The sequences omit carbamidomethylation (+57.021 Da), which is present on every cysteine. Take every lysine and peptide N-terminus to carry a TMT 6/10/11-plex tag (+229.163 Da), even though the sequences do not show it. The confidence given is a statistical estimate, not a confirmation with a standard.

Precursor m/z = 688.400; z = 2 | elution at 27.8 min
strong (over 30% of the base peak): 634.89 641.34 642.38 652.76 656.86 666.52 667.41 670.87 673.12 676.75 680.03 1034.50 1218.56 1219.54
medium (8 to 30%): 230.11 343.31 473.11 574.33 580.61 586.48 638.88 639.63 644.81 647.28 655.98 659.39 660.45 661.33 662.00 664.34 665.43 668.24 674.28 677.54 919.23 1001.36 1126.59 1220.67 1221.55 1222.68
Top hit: LTEQNANK
How sure: 40%
Runners-up: LNEEEKR (10%)
Observed mass: 1374.785 Da
Annotated peaks, taking the likeliest candidate:
ion	m/z
b1 +L	343.31

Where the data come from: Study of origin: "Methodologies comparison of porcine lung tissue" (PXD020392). The sample was taken from Sus scrofa domesticus. Conditions of this sample: material: lung tissue; tmt mix: control and hydrogen sulfide inhalation lung samples; fraction: fraction 4. Protease for the digest: trypsin. Instrument: Orbitrap Fusion Lumos, CID. The fragment scans are low resolution (about ±0.5 m/z).